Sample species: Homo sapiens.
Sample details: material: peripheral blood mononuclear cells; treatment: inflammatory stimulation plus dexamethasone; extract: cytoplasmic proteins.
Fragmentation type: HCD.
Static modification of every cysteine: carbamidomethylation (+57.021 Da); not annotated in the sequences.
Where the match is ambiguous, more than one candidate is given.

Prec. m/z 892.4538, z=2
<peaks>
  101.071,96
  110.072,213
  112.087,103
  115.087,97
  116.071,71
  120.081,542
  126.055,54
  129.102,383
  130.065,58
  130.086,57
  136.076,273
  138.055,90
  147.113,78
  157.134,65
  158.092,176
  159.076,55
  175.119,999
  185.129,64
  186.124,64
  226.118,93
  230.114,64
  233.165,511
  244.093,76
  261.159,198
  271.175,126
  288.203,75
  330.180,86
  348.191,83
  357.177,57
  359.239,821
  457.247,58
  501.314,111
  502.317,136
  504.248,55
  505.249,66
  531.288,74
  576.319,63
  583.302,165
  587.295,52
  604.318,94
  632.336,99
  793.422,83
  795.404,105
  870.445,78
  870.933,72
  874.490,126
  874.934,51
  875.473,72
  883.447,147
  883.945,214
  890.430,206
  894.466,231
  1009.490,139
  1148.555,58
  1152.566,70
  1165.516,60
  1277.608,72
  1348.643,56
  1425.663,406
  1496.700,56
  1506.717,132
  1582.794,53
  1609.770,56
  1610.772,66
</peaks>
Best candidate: FISAAERDVYTGDALR
Est. probability: 0.99
PTMs: none | Molecular formula: C78H122N22O26 | Share of listed intensity explained: 72% | Protein match: Proteasome subunit beta type-1 (PSMB1, P20618) | Neutral mass: 1782.893 Da
Assignments:
<peaks>
  101.071,96 = ?
  110.072,213 = ?
  112.087,103 = imm. R-17
  115.087,97 = ?
  116.071,71 = ?
  120.081,542 = imm. F
  126.055,54 = ?
  129.102,383 = ?
  130.065,58 = ?
  130.086,57 = ?
  136.076,273 = imm. Y
  138.055,90 = ?
  147.113,78 = ?
  157.134,65 = internal AL-28
  158.092,176 = y1-17
  159.076,55 = internal SA
  175.119,999 = y1
  185.129,64 = internal AL
  186.124,64 = ?
  226.118,93 = ?
  230.114,64 = internal SAA
  233.165,511 = a2
  244.093,76 = internal GDA
  261.159,198 = b2
  271.175,126 = y2-17
  288.203,75 = y2
  330.180,86 = b3-18
  348.191,83 = b3
  357.177,57 = internal GDAL
  359.239,821 = y3
  457.247,58 = ?
  501.314,111 = ?
  502.317,136 = ?
  504.248,55 = ?
  505.249,66 = y9^2+
  531.288,74 = y5
  576.319,63 = ?
  583.302,165 = y10^2+
  587.295,52 = ?
  604.318,94 = ?
  632.336,99 = y6
  793.422,83 = ?
  795.404,105 = y7
  870.445,78 = ?
  870.933,72 = ?
  874.490,126 = ?
  874.934,51 = ?
  875.473,72 = ?
  883.447,147 = precursor-18^2+
  883.945,214 = precursor-17^2+
  890.430,206 = b8
  894.466,231 = y8
  1009.490,139 = y9
  1148.555,58 = ?
  1152.566,70 = b10
  1165.516,60 = ?
  1277.608,72 = y11-17
  1348.643,56 = y12-17
  1425.663,406 = b13
  1496.700,56 = b14
  1506.717,132 = y14-17
  1582.794,53 = ?
  1609.770,56 = b15
  1610.772,66 = b15 M+1
</peaks>